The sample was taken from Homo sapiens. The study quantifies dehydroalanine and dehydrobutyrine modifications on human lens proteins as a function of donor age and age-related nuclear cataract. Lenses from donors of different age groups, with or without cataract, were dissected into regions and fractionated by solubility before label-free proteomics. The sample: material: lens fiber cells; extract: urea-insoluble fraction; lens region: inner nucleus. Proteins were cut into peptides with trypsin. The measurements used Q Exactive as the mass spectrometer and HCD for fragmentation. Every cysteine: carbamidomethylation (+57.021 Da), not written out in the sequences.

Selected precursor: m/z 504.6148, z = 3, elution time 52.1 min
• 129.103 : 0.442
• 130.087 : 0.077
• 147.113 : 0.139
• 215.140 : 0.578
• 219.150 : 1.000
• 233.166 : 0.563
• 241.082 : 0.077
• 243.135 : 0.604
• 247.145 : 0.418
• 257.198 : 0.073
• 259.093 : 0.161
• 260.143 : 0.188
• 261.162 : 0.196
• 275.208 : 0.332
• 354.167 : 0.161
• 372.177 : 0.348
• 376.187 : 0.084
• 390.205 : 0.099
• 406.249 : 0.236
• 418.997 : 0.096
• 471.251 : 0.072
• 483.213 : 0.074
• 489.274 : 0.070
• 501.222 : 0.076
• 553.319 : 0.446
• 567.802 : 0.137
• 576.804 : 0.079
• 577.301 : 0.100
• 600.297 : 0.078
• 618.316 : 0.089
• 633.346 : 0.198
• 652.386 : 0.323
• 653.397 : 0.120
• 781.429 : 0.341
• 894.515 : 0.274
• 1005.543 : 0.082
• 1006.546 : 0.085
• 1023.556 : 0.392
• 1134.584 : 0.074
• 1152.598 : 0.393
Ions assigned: y1-H2O = 129.103, y1-NH3 = 130.087, y1 = 147.113, LQ(deam)-CO internal = 215.140, a2 = 219.150, FL-CO internal = 233.166, LQ(deam) internal = 243.135, b2 = 247.145, y2-H2O = 257.198, Q(deam)Q(deam) internal = 259.093, MK internal = 260.143, FL internal = 261.162, y2 = 275.208, LQ(deam)Q(deam) internal = 372.177, EVF internal = 376.187, FLQ(deam) internal = 390.205, y3 = 406.249, b4 = 489.274, Q(deam)Q(deam)LE internal = 501.222, y4 = 553.319, y9-H2O++ = 567.802, y9++ = 576.804, y9++ isotope = 577.301, b5 = 618.316, y10++ = 633.346, y5 = 652.386, y6 = 781.429, y7 = 894.515, y8-H2O = 1005.543, y8-H2O isotope = 1006.546, y8 = 1023.556, y9-H2O = 1134.584, y9 = 1152.598
Best candidate: VFLQ(deam)Q(deam)LEVFMKK [99%]
Molecular formula: C72H114N14O19S
Theoretical neutral mass: 1510.8105 Da
Mass error: +7.9 ppm
Explained intensity: 93%
Bond coverage: 10 of 11
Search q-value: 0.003
Protein: Betaine--homocysteine S-methyltransferase 1 (BHMT, Q93088)
Location: 140-151
Observed mass: 1510.823 Da
Order not fixed by the main ion series: V1-F2